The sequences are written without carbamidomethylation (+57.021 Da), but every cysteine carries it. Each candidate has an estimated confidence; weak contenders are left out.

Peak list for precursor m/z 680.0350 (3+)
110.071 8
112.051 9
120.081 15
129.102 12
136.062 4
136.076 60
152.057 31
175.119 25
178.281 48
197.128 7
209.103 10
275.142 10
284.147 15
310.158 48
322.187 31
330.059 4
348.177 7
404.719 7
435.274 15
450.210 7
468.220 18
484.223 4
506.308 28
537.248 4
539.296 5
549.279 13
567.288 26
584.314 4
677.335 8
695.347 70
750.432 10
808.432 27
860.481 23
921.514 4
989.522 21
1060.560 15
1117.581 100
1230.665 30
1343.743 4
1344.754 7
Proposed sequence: HAASTVQILGAEK(+226.08)ALFR - fairly confident, 90%
Calculated mass: 2037.0830 Da; Error: +0.1 ppm; Bonds covered: 13 of 16; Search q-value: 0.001; Protein match: Nucleolar protein 58 (Nop58, Q6DFW4); Protein positions: 311-327; Measured neutral mass: 2037.083 Da; Order taken from the database: H1-A2, A3-T5
Explained peaks: y(1)+ = 175.119 | y(2)+ = 322.187 | y(3)+ = 435.274 | y(4)+ = 506.308 | y(5)+ = 860.481 | y(6)+ = 989.522 | y(7)+ = 1060.560 | y(8)+ = 1117.581 | y(9)+ = 1230.665 | y(10)+ = 1343.743 | b(2)+ = 209.103 | b(5)+ = 468.220 | b(6)+ = 567.288 | b(6)++ = 284.147 | b(7)+ = 695.347 | b(7)++ = 348.177 | b(8)+ = 808.432 | b(8)++ = 404.719 | b(9)+ = 921.514 | b(5)-H2O+ = 450.210 | b(6)-H2O+ = 549.279 | b(6)-H2O++ = 275.142 | b(7)-H2O+ = 677.335 | a(6)+ = 539.296 | internal EK(+226.08) = 484.223 | immonium H = 110.071 | immonium F = 120.081

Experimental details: The specimen is from Mus musculus. Digestion: trypsin. Instrument used: LTQ Orbitrap. Fragmentation used: HCD.